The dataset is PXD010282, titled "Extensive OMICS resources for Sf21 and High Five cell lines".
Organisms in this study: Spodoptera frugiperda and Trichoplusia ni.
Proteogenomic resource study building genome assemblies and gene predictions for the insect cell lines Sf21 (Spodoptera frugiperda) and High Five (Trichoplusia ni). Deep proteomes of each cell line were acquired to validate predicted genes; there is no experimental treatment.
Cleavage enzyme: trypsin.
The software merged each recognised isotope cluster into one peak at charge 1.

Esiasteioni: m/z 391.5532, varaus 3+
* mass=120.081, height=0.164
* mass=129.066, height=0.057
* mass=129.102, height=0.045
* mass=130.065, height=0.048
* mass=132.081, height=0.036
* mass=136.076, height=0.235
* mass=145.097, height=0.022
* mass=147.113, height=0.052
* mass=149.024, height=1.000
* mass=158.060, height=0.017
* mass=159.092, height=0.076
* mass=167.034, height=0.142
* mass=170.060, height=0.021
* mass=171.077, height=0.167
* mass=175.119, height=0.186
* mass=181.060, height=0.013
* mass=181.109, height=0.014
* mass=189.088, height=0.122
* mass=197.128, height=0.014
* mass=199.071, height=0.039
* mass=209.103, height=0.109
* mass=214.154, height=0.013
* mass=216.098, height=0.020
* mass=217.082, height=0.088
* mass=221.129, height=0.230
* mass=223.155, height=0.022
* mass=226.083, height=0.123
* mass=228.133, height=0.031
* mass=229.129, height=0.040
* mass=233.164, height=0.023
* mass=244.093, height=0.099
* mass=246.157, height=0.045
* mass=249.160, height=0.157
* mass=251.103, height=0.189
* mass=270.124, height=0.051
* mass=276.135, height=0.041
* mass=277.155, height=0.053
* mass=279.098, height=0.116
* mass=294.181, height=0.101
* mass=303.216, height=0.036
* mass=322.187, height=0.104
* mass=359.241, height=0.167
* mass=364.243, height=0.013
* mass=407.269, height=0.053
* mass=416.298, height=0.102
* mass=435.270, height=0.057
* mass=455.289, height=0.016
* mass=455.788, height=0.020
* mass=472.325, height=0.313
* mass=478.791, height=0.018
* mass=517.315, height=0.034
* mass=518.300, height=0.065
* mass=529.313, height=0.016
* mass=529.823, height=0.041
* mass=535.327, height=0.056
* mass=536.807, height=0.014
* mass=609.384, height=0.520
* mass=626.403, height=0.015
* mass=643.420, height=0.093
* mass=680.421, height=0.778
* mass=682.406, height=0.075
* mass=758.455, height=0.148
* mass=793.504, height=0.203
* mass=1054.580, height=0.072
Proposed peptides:
- TDYIAHLIAR (almost certain)
Monoisotopic mass: 1171.6350 Da | Share of listed intensity explained: 50% | Order taken from the database: T1-D2
What each peak is:
  136.08 Y immonium
  175.12 y1
  181.11 internal-AH-CO
  189.09 a2
  199.07 b2-H2O
  209.10 internal-AH
  217.08 b2
  229.13 y2-NH3
  246.16 y2
  249.16 internal-YI-CO
  251.10 internal-DY-CO
  277.16 internal-YI
  279.10 internal-DY
  322.19 internal-IAH
  359.24 y3
  435.27 internal-IAHL
  472.33 y4
  478.79 y8²⁺
  609.38 y5
  680.42 y6
  793.50 y7